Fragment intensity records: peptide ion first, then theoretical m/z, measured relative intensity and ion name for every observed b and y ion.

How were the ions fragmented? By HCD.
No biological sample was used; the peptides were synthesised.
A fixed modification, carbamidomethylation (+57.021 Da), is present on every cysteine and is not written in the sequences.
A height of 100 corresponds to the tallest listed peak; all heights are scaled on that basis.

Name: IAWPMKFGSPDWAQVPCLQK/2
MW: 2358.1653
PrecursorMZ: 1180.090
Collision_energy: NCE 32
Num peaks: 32
147.11 2 y1
185.13 2 b2
275.17 5 y2
388.26 7 y3
468.26 6 b4
548.29 4 y4
599.30 2 b5
645.34 100 y5
744.41 12 y6
872.47 4 y7
874.46 6 b7
880.94 5 y15^2
931.49 3 b8
943.50 5 y8
986.47 3 b17^2
994.99 16 y17^2
1018.52 5 b9
1088.03 5 y18^2
1123.55 1 y19^2
1129.58 6 y9
1230.60 4 b11
1341.66 12 y11
1416.68 1 b12
1428.69 2 y12
1485.72 9 y13
1487.71 3 b13
1615.77 3 b14
1632.78 7 y14
1714.84 6 b15
1760.88 2 y15
1891.92 2 y16
1988.97 2 y17

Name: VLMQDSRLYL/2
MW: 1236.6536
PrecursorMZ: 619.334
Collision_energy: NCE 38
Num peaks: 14
132.10 8 y1
213.16 51 b2
295.17 10 y2
472.26 2 b8^2
472.26 2 b4
564.35 4 y4
651.38 99 y5
766.41 53 y6
830.42 14 b7
894.47 67 y7
943.50 5 b8
1025.51 100 y8
1106.57 2 b9
1138.59 19 y9

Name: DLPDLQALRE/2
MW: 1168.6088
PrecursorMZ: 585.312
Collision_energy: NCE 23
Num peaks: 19
148.06 1 y1
229.12 6 b2
304.16 2 y2
326.17 1 b3
417.25 1 y3
441.20 1 b4
471.26 100 y8^2
488.28 3 y4
511.79 1 b9^2
527.80 1 y9^2
554.28 1 b5
616.34 4 y5
682.34 1 b6
729.43 2 y6
753.38 1 b7
844.45 2 y7
866.46 1 b8
941.51 13 y8
1022.56 1 b9

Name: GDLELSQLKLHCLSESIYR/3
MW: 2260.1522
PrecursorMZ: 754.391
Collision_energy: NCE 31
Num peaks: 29
173.06 4 b2
175.12 8 y1
286.14 36 b3
338.18 4 y2
415.18 27 b4
514.25 1 y8^2
528.27 7 b5
538.30 11 y4
582.78 16 y9^2
615.30 2 b6
617.84 4 b11^2
639.32 5 y10^2
667.34 6 y5
697.86 3 b12^2
703.37 17 y11^2
754.37 66 y6
759.91 20 y12^2
823.94 9 y13^2
856.44 4 b8
867.45 100 y14^2
867.46 100 y7
924.00 55 y15^2
988.52 27 y16^2
1027.49 31 y8
1045.06 6 y17^2
1097.62 5 b10
1164.55 22 y9
1277.63 12 y10
1405.73 4 y11

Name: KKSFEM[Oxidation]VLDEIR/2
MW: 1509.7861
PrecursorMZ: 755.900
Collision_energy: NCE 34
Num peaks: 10
175.12 100 y1
257.20 19 b2
288.20 51 y2
344.23 4 b3
417.25 45 y3
532.27 11 y4
620.34 4 b5
645.36 16 y5
691.85 4 y11^2
744.43 18 y6

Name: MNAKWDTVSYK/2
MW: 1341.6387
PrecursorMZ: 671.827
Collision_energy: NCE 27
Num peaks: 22
147.11 30 y1
246.09 44 b2
310.18 20 y2
317.13 31 b3
397.21 30 y3
445.22 9 b4
496.28 4 y4
513.77 13 y8^2
517.24 2 b9^2
549.28 30 y9^2
597.32 25 y5
606.31 36 y10^2
631.30 10 b5
712.35 29 y6
746.33 11 b6
847.38 3 b7
898.43 100 y7
946.45 8 b8
1026.53 33 y8
1033.48 10 b9
1097.56 32 y9
1211.61 8 y10

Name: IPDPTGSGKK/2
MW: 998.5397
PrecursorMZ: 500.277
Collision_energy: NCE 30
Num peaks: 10
147.11 17 y1
211.14 5 b2
326.17 4 b3
337.70 16 y7^2
395.21 6 y8^2
443.74 100 y9^2
674.38 59 y7
789.41 24 y8
853.44 4 b9
886.46 28 y9

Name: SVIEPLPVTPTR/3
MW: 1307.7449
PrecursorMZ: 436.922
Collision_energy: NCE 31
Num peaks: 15
175.12 12 y1
187.11 88 b2
276.17 5 y2
300.19 22 b3
335.70 13 y6^2
373.22 15 y3
429.23 13 b4
440.77 3 y8^2
474.27 19 y4
526.29 7 b5
573.34 9 y5
639.37 6 b6
670.39 100 y6
783.47 5 y7
880.53 19 y8